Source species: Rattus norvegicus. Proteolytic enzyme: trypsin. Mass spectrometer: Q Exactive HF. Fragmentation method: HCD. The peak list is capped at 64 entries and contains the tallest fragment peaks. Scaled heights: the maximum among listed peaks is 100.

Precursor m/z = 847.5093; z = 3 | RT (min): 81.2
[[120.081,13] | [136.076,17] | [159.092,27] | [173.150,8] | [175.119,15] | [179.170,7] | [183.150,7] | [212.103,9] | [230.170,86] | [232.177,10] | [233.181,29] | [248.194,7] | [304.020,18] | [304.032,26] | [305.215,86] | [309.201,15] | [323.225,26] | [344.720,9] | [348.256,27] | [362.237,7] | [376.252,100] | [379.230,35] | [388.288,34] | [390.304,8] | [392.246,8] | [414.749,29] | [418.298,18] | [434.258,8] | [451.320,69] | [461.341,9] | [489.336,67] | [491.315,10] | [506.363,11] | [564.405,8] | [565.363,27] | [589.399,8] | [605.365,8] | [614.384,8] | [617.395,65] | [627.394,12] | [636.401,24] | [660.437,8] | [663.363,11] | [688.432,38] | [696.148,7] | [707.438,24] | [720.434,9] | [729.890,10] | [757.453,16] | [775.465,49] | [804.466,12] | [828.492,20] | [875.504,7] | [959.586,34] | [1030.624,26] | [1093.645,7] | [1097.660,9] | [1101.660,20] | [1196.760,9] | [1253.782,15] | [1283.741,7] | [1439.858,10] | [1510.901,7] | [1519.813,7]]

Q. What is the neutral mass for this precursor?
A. That works out to 2539.506 Da: (m/z − 1.00728) × 3.

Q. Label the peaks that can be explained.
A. 451.320 is y1 +K(+304.21), 565.363 is y2 +N, 636.401 is y3 +A, 707.438 is y4 +A, 1196.760 is y6 +GK(+304.21), 1253.782 is y7 +G, 627.394 is y7 2+, 1439.858 is y8 +W, 720.434 is y8 2+, 1510.901 is y9 +A, 376.252 is b1 +(+304.21)-A, 489.336 is b2 +L, 617.395 is b3 +Q, 688.432 is b4 +A, 775.465 is b5 +S, 959.586 is b7 +AL, 1030.624 is b8 +A, 1101.660 is b9 +A, 757.453 is b5-H2O, 828.492 is b6-H2O, 348.256 is a1, 461.341 is a2, 589.399 is a3, 660.437 is a4, 159.092 is Imm-W, 305.215 is intact tag

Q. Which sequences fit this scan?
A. (+304.21)-ALQASALAAWGGK(+304.21)AANK(+304.21) [0.99]

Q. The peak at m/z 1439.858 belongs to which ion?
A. m/z 1439.858 represents y8, namely the last 8 residues (WGGKAANK), charge 1+.

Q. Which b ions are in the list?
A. b1, b2, b3, b4, b5, b7, b8 and b9.

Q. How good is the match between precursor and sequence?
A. The deviation from the calculated m/z of 847.5092 is +0.2 ppm.

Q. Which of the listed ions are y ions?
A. y1, y2, y3, y4, y6, y7, y8 and y9.